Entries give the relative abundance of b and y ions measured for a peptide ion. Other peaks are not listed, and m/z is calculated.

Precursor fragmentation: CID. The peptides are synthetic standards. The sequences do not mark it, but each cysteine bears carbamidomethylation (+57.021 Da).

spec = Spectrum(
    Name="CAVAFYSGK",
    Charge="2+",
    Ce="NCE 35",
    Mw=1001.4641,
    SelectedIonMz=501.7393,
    ions={
    672.335: (100, "y6"),
    771.404: (86, "y7"),
    331.143: (66, "b3"),
    232.075: (32, "b2"),
    601.298: (31, "y5"),
    204.134: (22, "y2"),
    454.230: (18, "y4"),
    402.181: (9, "b4"),
    291.166: (7, "y3"),
    549.249: (4, "b5"),
    842.441: (4, "y8"),
    712.312: (3, "b6"),
    386.205: (2, "y7 2+"),
    799.344: (1, "b7")
}
)

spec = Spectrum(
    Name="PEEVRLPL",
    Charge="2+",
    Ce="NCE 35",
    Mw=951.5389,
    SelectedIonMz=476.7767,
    ions={
    726.451: (100, "y6"),
    227.103: (35, "b2"),
    724.399: (30, "b6"),
    597.408: (29, "y5"),
    855.493: (29, "y7"),
    411.229: (27, "b7 2+"),
    229.155: (23, "y2"),
    498.340: (18, "y4"),
    356.145: (17, "b3"),
    455.214: (9, "b4"),
    611.315: (9, "b5"),
    342.239: (5, "y3"),
    362.703: (5, "b6 2+"),
    306.161: (2, "b5 2+"),
    363.729: (2, "y6 2+"),
    821.452: (2, "b7")
}
)

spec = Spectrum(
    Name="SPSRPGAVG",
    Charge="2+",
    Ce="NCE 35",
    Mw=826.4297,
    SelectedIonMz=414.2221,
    ions={
    376.706: (100, "b8 2+"),
    653.337: (16, "b7"),
    370.706: (14, "y8 2+"),
    428.225: (13, "b4"),
    400.219: (12, "y5"),
    643.352: (12, "y7"),
    175.108: (5, "y2"),
    185.092: (5, "b2"),
    327.172: (4, "b7 2+"),
    556.320: (2, "y6")
}
)

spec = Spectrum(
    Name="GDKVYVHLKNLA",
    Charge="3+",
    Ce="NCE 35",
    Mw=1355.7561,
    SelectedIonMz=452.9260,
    ions={
    528.814: (100, "y9 2+"),
    400.219: (89, "b4"),
    558.361: (78, "y5"),
    563.282: (78, "b5"),
    348.214: (50, "y6 2+"),
    577.819: (50, "b10 2+"),
    634.362: (50, "b11 2+"),
    662.351: (39, "b6"),
    479.279: (33, "y8 2+"),
    520.798: (33, "b9 2+"),
    592.861: (33, "y10 2+"),
    445.277: (28, "y4"),
    695.420: (22, "y6"),
    317.182: (17, "y3"),
    397.748: (11, "y7 2+"),
    200.613: (6, "b4 2+"),
    203.139: (6, "y2")
}
)

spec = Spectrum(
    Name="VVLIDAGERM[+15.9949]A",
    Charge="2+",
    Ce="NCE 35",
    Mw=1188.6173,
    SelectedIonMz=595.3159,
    ions={
    765.320: (100, "y7"),
    550.792: (92, "b10 2+"),
    991.488: (55, "y9"),
    878.404: (50, "y8"),
    579.255: (47, "y5"),
    496.247: (46, "y9 2+"),
    312.228: (35, "b3"),
    650.293: (32, "y6"),
    425.312: (25, "b4"),
    199.144: (22, "b2"),
    953.541: (22, "b9"),
    522.234: (20, "y4"),
    540.339: (20, "b5"),
    393.191: (18, "y3"),
    477.274: (16, "b9 2+"),
    611.376: (13, "b6"),
    668.398: (10, "b7"),
    797.440: (10, "b8"),
    545.782: (7, "y10 2+"),
    237.090: (6, "y2"),
    439.705: (3, "y8 2+"),
    383.163: (2, "y7 2+"),
    1090.556: (1, "y10")
}
)

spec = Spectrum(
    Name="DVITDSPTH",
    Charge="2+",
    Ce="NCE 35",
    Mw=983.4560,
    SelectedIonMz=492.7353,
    ions={
    657.284: (100, "y6"),
    770.368: (90, "y7"),
    215.103: (53, "b2"),
    385.688: (48, "y7 2+"),
    328.187: (40, "b3"),
    556.236: (29, "y5"),
    429.234: (24, "b4"),
    441.209: (18, "y4"),
    544.261: (10, "b5"),
    354.177: (9, "y3"),
    329.146: (7, "y6 2+"),
    435.222: (7, "y8 2+"),
    631.293: (6, "b6"),
    829.394: (2, "b8")
}
)

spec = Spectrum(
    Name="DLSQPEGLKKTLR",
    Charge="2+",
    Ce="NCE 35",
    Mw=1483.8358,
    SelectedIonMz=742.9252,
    ions={
    1041.641: (100, "y9"),
    685.412: (62, "y12 2+"),
    521.324: (37, "y9 2+"),
    628.870: (24, "y11 2+"),
    815.546: (19, "y7"),
    517.346: (12, "y4"),
    645.441: (10, "y5"),
    389.251: (6, "y3"),
    944.589: (5, "y8"),
    229.118: (4, "b2"),
    1096.600: (4, "b10"),
    1310.731: (4, "b12"),
    316.150: (3, "b3"),
    408.277: (3, "y7 2+"),
    585.354: (3, "y10 2+"),
    1169.700: (3, "y10"),
    444.209: (2, "b4"),
    727.326: (2, "b7"),
    758.525: (2, "y6"),
    840.410: (2, "b8"),
    1256.732: (2, "y11"),
    288.203: (1, "y2"),
    655.869: (1, "b12 2+")
}
)

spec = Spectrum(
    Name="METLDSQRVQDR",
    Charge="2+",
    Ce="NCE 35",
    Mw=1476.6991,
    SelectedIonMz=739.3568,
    ions={
    444.736: (100, "y7 2+"),
    609.315: (63, "y10 2+"),
    1303.595: (50, "b11"),
    517.273: (10, "y4"),
    961.441: (7, "b8"),
    362.138: (5, "b3"),
    418.204: (5, "y3"),
    502.249: (5, "y8 2+"),
    1060.509: (5, "b9"),
    888.465: (4, "y7"),
    1188.568: (4, "b10"),
    261.090: (3, "b2"),
    401.220: (3, "y6 2+"),
    558.791: (3, "y9 2+"),
    590.249: (3, "b5"),
    673.374: (3, "y5"),
    290.146: (2, "y2"),
    652.301: (2, "b11 2+"),
    677.281: (2, "b6")
}
)

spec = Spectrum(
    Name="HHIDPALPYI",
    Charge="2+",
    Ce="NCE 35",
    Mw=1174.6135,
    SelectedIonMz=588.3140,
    ions={
    784.410: (100, "b7"),
    392.218: (78, "y3"),
    522.767: (17, "b9 2+"),
    441.235: (15, "b8 2+"),
    392.709: (12, "b7 2+"),
    295.165: (5, "y2"),
    503.236: (4, "b4"),
    505.302: (3, "y4"),
    671.326: (3, "b6"),
    673.392: (3, "y6"),
    1044.526: (1, "b9")
}
)

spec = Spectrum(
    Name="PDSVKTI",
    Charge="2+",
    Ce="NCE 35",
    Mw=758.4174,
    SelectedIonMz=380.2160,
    ions={
    547.345: (100, "y5"),
    527.282: (76, "b5"),
    213.087: (62, "b2"),
    314.669: (52, "b6 2+"),
    233.150: (48, "y2"),
    662.372: (45, "y6"),
    399.187: (38, "b4"),
    628.330: (24, "b6"),
    300.119: (17, "b3"),
    361.245: (17, "y3"),
    132.102: (14, "y1"),
    460.313: (7, "y4")
}
)

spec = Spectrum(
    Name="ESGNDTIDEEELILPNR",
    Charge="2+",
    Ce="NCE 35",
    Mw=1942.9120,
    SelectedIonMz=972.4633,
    ions={
    499.299: (100, "y4"),
    1445.628: (55, "b13"),
    386.215: (50, "y3"),
    1558.712: (36, "b14"),
    1227.622: (24, "y10"),
    612.383: (16, "y5"),
    725.467: (10, "y6"),
    1332.544: (10, "b12"),
    854.509: (8, "y7"),
    983.552: (7, "y8"),
    1112.595: (7, "y9"),
    1340.706: (6, "y11"),
    1441.753: (5, "y12"),
    832.332: (4, "b8"),
    1219.460: (4, "b11"),
    717.305: (3, "b7"),
    1090.417: (3, "b10"),
    1556.780: (2, "y13"),
    961.375: (1, "b9")
}
)